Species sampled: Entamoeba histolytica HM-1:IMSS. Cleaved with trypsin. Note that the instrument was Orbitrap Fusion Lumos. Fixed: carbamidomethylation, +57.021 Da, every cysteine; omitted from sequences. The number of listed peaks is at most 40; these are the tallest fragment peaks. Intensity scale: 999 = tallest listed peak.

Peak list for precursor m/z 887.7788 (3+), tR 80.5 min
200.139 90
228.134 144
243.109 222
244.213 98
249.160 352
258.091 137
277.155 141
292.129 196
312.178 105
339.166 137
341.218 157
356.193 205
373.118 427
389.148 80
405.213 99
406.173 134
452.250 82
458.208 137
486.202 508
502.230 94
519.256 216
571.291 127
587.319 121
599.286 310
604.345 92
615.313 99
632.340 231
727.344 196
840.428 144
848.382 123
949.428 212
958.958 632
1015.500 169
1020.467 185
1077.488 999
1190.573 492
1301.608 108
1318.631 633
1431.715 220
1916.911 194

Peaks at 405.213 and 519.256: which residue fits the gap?
Observed 114.043, residue mass 114.043, matched to asparagine (N).

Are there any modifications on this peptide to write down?
No, nothing to report.

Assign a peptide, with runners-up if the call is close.
1) IYQNLLPCDLIQLGATCQTFHR: 99%

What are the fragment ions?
[(200.139, "internal-NL-CO"), (228.134, "internal-NL"), (243.109, "internal-QN"), (249.160, "a2"), (258.091, "internal-PC"), (277.155, "b2"), (292.129, "internal-YQ"), (312.178, "y2"), (341.218, "internal-NLL"), (356.193, "internal-QNL"), (373.118, "internal-PCD"), (389.148, "internal-CDL"), (405.213, "b3"), (406.173, "internal-YQN"), (486.202, "internal-LPCD"), (502.230, "b4-NH3"), (519.256, "b4"), (599.286, "internal-PCDLI"), (604.345, "a5"), (615.313, "b5-NH3"), (632.340, "b5"), (727.344, "internal-PCDLIQ"), (848.382, "y6"), (949.428, "y7"), (958.958, "y16++"), (1015.500, "y17++"), (1020.467, "y8"), (1077.488, "y9"), (1190.573, "y10"), (1301.608, "y11-NH3"), (1318.631, "y11"), (1431.715, "y12"), (1916.911, "y16")]

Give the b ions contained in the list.
b2, b3, b4 and b5.

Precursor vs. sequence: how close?
Theoretical m/z = 887.7807, thus error = -2.2 ppm.

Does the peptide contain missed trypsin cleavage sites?
Zero.